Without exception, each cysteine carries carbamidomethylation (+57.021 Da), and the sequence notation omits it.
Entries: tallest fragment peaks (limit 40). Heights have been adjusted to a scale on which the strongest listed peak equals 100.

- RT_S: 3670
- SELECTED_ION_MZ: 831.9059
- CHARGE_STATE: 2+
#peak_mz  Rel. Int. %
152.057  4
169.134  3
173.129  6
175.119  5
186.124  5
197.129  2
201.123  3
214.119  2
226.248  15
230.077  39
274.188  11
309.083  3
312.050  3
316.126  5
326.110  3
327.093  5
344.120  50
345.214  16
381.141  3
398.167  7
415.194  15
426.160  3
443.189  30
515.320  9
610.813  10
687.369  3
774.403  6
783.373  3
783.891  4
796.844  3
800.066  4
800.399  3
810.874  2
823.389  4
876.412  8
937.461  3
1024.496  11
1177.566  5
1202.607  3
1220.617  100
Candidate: DNNVPVSYSGN[+0.9840]GIPTK
ID confidence: 98%
Modified residues: deamidation on N11
Chemical formula: C71H111N19O27
Error: +4.5 ppm
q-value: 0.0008
Stretches of unproven order: D1-N2, P5-V6, G10-N11, G12-I13, P14-K16
Ion assignments:
y3	345.214
y5	515.320
y7	687.369
y8	774.403
y9	937.461
y10	1024.496
y12	1220.617
y12++	610.813
b2	230.077
b3	344.120
b4	443.189
y12-H2O	1202.607
b3-H2O	326.110
b3-NH3	327.093
b4-NH3	426.160
a3	316.126
a4	415.194
precursor-NH3++	823.389
int(VP-CO)	169.134
int(NV-CO)	186.124
int(VP)	197.129
int(NV)	214.119

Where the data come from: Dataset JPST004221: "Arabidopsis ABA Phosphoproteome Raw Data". Organism of origin: Arabidopsis thaliana. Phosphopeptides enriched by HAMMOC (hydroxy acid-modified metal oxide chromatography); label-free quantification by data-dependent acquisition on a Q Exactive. The sample: strain: Col-0; genotype: wild type; material: shoot; treatment: abscisic acid (ABA); dose: 50 µM; time: 90 min; extract: phosphopeptide enrichment (HAMMOC). Digestion: trypsin. Data were collected with HCD fragmentation on Q Exactive.